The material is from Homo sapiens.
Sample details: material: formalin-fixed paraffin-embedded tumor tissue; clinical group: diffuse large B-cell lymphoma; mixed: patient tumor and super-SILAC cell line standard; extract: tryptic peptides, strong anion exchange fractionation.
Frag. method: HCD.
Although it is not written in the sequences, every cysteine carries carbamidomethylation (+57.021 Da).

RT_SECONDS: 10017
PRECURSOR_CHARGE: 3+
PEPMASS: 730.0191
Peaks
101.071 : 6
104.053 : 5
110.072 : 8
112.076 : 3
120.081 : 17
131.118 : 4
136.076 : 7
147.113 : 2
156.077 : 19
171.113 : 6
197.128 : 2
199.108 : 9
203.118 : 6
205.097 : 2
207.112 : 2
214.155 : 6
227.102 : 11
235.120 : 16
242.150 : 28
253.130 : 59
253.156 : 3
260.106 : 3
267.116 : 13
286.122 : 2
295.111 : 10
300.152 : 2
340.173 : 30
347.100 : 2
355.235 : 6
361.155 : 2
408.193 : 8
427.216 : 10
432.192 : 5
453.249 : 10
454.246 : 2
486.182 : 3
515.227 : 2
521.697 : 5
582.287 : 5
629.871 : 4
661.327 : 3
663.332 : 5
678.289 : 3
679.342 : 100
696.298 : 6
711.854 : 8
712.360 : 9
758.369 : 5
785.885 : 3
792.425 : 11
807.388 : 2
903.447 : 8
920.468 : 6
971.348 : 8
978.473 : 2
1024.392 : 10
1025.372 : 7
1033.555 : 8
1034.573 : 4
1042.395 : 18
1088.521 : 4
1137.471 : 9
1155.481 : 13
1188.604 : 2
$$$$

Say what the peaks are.
156.077 = y1+ +H; 253.130 = y2+ +P; 453.249 = y4+ +LS; 582.287 = y5+ +E; 679.342 = y6+ +P; 340.173 = y6++; 792.425 = y7+ +I; 1033.555 = y9+ +LQ; 432.192 = b4+; 696.298 = b6+ +TY; 971.348 = b8+ +CD; 1042.395 = b9+ +A; 1155.481 = b10+ +I; 235.120 = y2-H2O+; 661.327 = y6-H2O+; 903.447 = y8-NH3+; 286.122 = b3-H2O+; 515.227 = b5-H2O+; 678.289 = b6-H2O+; 1024.392 = b9-H2O+; 1025.372 = b9-NH3+; 1137.471 = b10-H2O+; 199.108 = int PE-CO; 214.155 = int LQ-CO; 227.102 = int PE; 242.150 = int LQ; 260.106 = int MQ; 300.152 = int DAI; 347.100 = int CDA; 355.235 = int ILQ; 361.155 = int TMQ; 427.216 = int PELS; 101.071 = Q immonium; 104.053 = M immonium; 110.072 = H immonium; 136.076 = Y immonium

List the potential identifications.
  ATMQTYCDAILQIPELSPH (99%)

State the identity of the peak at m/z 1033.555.
The ion at m/z 1033.555 is y9+, corresponding to the last 9 residues (LQIPELSPH), charge 1+.

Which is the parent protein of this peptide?
Conserved oligomeric Golgi complex subunit 7 (COG7, P83436), residues 688 to 706.

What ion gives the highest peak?
m/z 679.342 is labelled y6+, which refers to the last 6 residues (PELSPH), charge 1+.

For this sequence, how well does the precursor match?
Computed m/z 730.0186, giving +0.7 ppm error.